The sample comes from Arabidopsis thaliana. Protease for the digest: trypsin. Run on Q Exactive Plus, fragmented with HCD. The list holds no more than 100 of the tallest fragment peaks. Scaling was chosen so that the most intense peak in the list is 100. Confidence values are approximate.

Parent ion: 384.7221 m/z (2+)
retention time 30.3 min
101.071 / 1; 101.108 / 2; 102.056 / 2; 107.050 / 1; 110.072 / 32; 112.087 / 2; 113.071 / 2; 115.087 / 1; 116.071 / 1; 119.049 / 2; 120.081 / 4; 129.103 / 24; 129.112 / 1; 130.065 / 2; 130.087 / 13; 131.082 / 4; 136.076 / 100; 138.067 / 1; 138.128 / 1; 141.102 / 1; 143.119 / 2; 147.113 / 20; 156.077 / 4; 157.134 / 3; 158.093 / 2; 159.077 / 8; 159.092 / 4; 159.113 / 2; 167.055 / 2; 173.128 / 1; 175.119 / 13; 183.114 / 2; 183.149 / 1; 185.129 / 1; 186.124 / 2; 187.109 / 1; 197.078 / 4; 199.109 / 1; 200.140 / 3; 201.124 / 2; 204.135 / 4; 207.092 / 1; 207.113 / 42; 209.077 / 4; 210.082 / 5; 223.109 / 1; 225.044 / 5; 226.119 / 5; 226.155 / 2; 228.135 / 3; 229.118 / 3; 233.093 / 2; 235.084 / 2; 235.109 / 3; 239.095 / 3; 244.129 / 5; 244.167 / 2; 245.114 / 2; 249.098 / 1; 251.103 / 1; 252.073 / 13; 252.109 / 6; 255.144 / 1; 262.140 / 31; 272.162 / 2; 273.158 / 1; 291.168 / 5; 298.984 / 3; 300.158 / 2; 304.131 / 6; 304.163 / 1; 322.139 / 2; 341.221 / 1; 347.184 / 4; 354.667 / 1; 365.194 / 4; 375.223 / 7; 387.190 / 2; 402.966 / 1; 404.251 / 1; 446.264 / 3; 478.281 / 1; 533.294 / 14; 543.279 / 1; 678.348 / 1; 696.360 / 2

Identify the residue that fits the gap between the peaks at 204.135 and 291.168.
Between the peaks lies a gap of 87.033, matching serine (S), for which the residue mass is 87.032.

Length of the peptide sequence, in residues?
The peptide is 8 residues long.

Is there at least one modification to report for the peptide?
None.

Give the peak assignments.
147.113 -> y1 +K, 204.135 -> y2 +G, 291.168 -> y3 +S, 404.251 -> y4 +L, 252.109 -> b3 +GHG, 365.194 -> b4 +L, 478.281 -> b5 +L, 129.103 -> y1-18, 130.087 -> y1-17, 186.124 -> y2-18, 187.109 -> y2-17, 273.158 -> y3-18, 347.184 -> b4-18, 101.108 -> imm. K, 110.072 -> imm. H

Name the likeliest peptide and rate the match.
GHGLLSGK
Conf.: 0.98

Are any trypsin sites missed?
The peptide contains none.